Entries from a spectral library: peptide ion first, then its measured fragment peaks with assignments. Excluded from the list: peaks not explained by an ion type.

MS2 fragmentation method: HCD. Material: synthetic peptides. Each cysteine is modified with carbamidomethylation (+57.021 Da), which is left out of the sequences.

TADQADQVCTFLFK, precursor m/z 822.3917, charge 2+
120.081, 1427 (imm. F); 129.103, 1533 (y1-H2O); 130.087, 1433 (y1-NH3); 145.097, 8608 (a2); 147.113, 3577 (y1);
173.092, 8828 (b2); 244.093, 9702 (internal DQ); 270.109, 1835 (b3-H2O); 288.119, 5483 (b3); 294.181, 7808 (y2);
315.130, 5239 (internal ADQ); 398.167, 1595 (b4-H2O); 399.151, 1136 (b4-NH3); 407.266, 5005 (y3); 409.155, 2197 (internal CTF);
416.178, 2642 (b4); 430.158, 1445 (internal DQAD); 469.205, 1592 (b5-H2O); 487.215, 2095 (b5); 522.238, 1582 (internal CTFL);
554.334, 3926 (y4); 602.242, 1105 (b6); 655.382, 3594 (y5); 669.829, 1460 (y11-H2O(2+)); 815.413, 10000 (y6);
914.482, 5547 (y7); 1025.514, 2188 (y8-NH3); 1042.540, 3220 (y8); 1157.568, 8076 (y9); 1228.604, 6802 (y10);
1339.641, 1041 (y11-NH3); 1471.693, 1343 (y12)
Chance of being right: 99%